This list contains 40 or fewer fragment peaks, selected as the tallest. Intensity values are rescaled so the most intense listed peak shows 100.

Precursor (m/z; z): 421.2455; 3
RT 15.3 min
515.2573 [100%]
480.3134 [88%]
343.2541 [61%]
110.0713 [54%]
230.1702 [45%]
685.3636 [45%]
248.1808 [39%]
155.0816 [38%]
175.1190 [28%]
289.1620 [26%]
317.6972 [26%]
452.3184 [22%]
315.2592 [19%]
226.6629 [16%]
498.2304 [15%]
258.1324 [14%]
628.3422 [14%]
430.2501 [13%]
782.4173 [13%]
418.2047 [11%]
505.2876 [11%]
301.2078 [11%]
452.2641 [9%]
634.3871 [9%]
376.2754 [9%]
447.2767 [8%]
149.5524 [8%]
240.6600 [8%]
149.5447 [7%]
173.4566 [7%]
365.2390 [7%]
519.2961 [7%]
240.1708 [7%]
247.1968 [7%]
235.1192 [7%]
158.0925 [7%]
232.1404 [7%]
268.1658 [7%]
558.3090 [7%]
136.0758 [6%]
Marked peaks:
* 110.0713 = immonium H
* 155.0816 = internal PG
* 158.0925 = y1-NH3
* 175.1190 = y1
* 230.1702 = tag ion
* 235.1192 = internal HP
* 240.6600 = b2++
* 258.1324 = y4++
* 268.1658 = internal PGL
* 289.1620 = y2
* 315.2592 = a1
* 317.6972 = b4++
* 343.2541 = b1
* 418.2047 = y3
* 452.3184 = a2
* 480.3134 = b2
* 498.2304 = y4-NH3
* 515.2573 = y4
* 628.3422 = y5
* 634.3871 = b4
* 685.3636 = y6
* 782.4173 = y7
Proposed sequence: (+229.16)-LHPGLPENR (prob. 99%)
Mods: a TMT 6/10/11-plex tag on the N-terminus | Elemental formula: C53[13C]4H93N16[15N]O15 | Matched intensity: 78% | Cleavages seen: 8 of 8 | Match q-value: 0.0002 | Protein's organism: Homo sapiens | Precursor neutral mass: 1260.715 Da

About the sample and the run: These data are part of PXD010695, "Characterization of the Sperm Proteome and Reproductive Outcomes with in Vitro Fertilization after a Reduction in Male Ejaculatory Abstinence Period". Sample species: Homo sapiens. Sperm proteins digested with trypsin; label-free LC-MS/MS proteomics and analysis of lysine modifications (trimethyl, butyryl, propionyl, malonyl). Recorded for this sample: material: sperm from semen; clinical group: normal. Cleaved with trypsin. Recorded with HCD fragmentation (instrument: Orbitrap Fusion).